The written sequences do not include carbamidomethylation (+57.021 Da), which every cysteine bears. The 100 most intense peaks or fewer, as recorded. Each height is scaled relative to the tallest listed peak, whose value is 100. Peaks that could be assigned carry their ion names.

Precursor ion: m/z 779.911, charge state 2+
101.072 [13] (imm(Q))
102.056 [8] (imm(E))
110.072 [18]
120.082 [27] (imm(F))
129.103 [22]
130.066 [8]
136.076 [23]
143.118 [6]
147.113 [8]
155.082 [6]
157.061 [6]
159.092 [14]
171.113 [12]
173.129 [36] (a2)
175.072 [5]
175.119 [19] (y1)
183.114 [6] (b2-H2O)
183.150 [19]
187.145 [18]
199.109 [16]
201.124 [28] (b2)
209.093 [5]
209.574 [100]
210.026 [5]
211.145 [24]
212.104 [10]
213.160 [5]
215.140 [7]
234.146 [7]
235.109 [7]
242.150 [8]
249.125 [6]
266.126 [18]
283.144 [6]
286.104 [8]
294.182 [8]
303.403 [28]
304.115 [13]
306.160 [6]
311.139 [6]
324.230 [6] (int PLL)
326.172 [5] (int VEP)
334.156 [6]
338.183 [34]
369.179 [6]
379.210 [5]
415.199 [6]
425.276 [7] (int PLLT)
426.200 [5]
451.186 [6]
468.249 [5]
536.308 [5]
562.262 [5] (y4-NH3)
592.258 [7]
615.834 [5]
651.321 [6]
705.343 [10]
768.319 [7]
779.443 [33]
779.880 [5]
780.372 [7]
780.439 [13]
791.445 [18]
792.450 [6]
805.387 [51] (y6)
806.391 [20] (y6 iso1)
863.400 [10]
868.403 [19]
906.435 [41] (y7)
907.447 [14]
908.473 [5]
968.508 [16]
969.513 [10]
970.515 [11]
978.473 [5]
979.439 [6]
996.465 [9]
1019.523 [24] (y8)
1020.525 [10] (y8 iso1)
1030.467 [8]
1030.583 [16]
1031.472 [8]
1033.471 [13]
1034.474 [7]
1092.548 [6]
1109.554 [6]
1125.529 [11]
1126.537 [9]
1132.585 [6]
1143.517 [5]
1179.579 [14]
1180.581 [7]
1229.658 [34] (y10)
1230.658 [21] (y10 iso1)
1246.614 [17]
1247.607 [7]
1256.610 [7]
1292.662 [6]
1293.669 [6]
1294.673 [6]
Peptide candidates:
1. TVEPLLTPEEFQR (99%)
PTMs: none
Share of listed intensity explained: 28%
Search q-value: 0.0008
Neutral mass: 1557.807 Da
Order not shown by the fragments: T1-V2, P4-L5, P8-Q12

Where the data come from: Taxonomy: Drosophila melanogaster. Larvae grown on holidic food with light or isotope-labelled serine; total larval proteins reduced, alkylated, trypsin-digested, desalted on C18; LC-MS/MS on Q Exactive HF. Enzymatic digestion was performed using trypsin. Fragmentation type: HCD.